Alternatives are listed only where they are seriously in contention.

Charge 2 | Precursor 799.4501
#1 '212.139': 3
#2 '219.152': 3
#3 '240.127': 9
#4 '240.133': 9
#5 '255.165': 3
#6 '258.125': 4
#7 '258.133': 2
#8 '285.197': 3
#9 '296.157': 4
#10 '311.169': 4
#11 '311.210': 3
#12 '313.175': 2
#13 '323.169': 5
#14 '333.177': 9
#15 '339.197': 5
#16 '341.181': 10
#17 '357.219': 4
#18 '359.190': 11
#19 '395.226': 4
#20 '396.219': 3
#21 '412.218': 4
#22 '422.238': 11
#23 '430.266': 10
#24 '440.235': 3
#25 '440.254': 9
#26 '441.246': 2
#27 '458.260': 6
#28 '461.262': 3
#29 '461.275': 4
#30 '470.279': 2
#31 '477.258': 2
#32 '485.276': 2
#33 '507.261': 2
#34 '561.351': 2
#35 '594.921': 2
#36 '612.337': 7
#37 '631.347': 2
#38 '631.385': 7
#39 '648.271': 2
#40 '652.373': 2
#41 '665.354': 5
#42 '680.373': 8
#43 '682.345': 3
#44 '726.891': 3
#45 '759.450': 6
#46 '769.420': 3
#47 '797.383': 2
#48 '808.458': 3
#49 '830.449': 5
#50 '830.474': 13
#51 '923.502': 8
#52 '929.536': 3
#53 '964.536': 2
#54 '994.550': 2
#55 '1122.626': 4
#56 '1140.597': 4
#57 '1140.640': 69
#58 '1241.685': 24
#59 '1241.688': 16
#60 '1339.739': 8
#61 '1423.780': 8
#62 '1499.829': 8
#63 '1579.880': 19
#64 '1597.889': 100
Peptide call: VGTVTPNVAQAVKDAK, 99%
Modified residues: none; Monoisotopic mass: 1596.8835 Da; Share of listed intensity explained: 59%; Bonds covered: 8 of 15; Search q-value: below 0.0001; Source protein: Large ribosomal subunit protein uL1 (rplA, B8H0P3)
Fragment matches: {"y3": 333.177, "y4": 461.275, "y6": 631.385, "y7": 759.450, "y8": 830.474, "y9": 929.536, "y11": 1140.640, "y12": 1241.685, "b4": 357.219, "b5": 458.260, "y11-H2O": 1122.626, "y12-H2O^2": 612.337, "y14-H2O": 1423.780, "b3-H2O": 240.133, "b4-H2O": 339.197, "b5-H2O": 440.254, "a5": 430.266, "prec": 1597.889, "internal VTPN": 412.218}

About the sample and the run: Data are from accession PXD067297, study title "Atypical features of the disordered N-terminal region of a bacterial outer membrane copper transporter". Sampled organism(s): Caulobacter vibrioides NA1000. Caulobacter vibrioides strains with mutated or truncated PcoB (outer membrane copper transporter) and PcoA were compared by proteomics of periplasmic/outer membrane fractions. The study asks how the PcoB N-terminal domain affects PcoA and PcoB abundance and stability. The sample: strain: NA1000; medium: PYE. Digestion: trypsin. Instrument: timsTOF Pro.